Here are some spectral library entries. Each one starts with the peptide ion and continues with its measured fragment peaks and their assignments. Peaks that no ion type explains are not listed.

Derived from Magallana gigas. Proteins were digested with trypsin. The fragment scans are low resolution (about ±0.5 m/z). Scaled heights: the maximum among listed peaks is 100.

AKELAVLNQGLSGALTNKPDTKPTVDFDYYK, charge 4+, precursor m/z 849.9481
574.42 | 25 y9++
612.52 | 17 b6+
682.76 | 6 y17+++
689.12 | 45 y11++
725.58 | 22 b7+
735.27 | 12 y5+
736.31 | 7 y5+ isotope
841.09 | 31 b17++
888.52 | 11 b26+++
891.79 | 41 y24+++
929.47 | 60 y25+++
950.56 | 8 b9-NH3+
962.61 | 52 y26+++
966.70 | 21 y16++
986.17 | 50 y27+++
1011.37 | 59 b20++
1023.22 | 12 y17++
1066.98 | 100 y29+++
1087.20 | 15 y19++
1125.87 | 22 b22++
1130.88 | 27 y20++
1147.58 | 40 y9+
1148.51 | 26 y9+ isotope
1215.79 | 12 y22++ or b24-H2O++
Conf.: 99%

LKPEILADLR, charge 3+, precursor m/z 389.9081
175.19 | 4 y1+
237.73 | 12 y4++
242.20 | 7 b2+
288.25 | 18 y2+
291.30 | 11 b5++
294.29 | 40 y5++
338.71 | 14 b6-H2O++
339.33 | 4 b3+
347.87 | 69 b6++
383.36 | 27 b7++
403.27 | 32 y3+
404.31 | 5 y3+ isotope
440.85 | 14 b8++
463.89 | 26 y8++
468.28 | 7 b4+
474.27 | 100 y4+
475.25 | 19 y4+ isotope
581.30 | 43 b5+
582.32 | 11 b5+ isotope
587.31 | 13 y5+
588.35 | 3 y5+ isotope
694.47 | 6 b6+
Conf.: 99%

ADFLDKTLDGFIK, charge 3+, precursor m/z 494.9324
187.05 | 6 b2+
334.19 | 4 b3+
346.68 | 2 y6++
396.33 | 2 b7++
433.05 | 16 y11+++
464.34 | 4 y4+
465.46 | 2 y4+ isotope
518.89 | 27 y9++
575.46 | 32 y10++
579.26 | 19 y5+
580.31 | 5 y5+ isotope
649.03 | 100 y11++
692.41 | 3 y6+
706.54 | 10 y12++
773.37 | 2 b7-H2O+
791.34 | 2 b7+
Conf.: 99%

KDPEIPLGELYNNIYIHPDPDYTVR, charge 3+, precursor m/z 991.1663
357.27 | 3 y3-H2O+
538.32 | 11 y4+
539.39 | 4 y4+ isotope
583.28 | 16 b5+
584.38 | 4 b5+ isotope
688.43 | 4 y11++
750.42 | 36 y6+
751.48 | 17 y6+ isotope
835.22 | 9 y21+++
910.40 | 20 y23+++
962.43 | 41 y8+
963.42 | 14 y8+ isotope
1099.59 | 10 y9+
1100.48 | 8 y9+ isotope
1111.84 | 21 b19++
1195.38 | 100 y20++
1212.63 | 3 y10+
1217.95 | 12 b21++
1364.99 | 25 y23++
1375.68 | 3 y11+
1376.76 | 3 y11+ isotope
1422.44 | 10 y24++
Conf.: 99%